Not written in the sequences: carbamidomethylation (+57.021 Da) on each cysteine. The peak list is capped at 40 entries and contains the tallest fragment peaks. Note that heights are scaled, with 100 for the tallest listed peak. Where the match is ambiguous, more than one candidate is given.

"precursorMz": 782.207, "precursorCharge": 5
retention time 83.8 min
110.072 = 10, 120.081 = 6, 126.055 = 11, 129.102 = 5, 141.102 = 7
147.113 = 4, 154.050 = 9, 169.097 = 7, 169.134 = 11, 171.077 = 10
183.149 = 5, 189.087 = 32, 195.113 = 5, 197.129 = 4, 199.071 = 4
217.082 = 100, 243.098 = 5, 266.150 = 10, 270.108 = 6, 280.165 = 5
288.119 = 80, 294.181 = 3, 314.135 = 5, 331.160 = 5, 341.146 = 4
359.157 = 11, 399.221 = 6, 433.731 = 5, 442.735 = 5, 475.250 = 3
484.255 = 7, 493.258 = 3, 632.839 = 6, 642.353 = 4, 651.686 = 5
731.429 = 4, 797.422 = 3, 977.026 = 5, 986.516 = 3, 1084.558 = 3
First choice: SEAAPPAPPVTHSTPVTVSEPLLEKDFLAGVTQELIK, carrying a calcium ion in place of two protons (+37.947 Da) at an undetermined site
ID confidence: 0.40
Marked peaks:
mz,ion
110.072,imm(H)
120.081,imm(F)
129.102,y1-H2O
141.102,internal AP-CO
147.113,y1
169.097,internal AP
169.134,internal PV-CO
189.087,a2
195.113,internal PP
197.129,internal PV
199.071,b2-H2O
217.082,b2
266.150,internal APP
270.108,b3-H2O
288.119,b3
294.181,internal PPV
314.135,internal SEP
331.160,a4
341.146,b4-H2O
359.157,b4
399.221,internal TPVT
731.429,y6
1084.558,y19++

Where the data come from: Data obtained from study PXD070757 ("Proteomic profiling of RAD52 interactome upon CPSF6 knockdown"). Biological source: Homo sapiens. Experimental condition: strain: HEK293T; material: cells; genotype: control shRNA; treatment: RAD52-FLAG bait; extract: anti-FLAG immunoprecipitation. The proteins had been digested by trypsin. Instrument used: Q Exactive. Fragmentation used: HCD.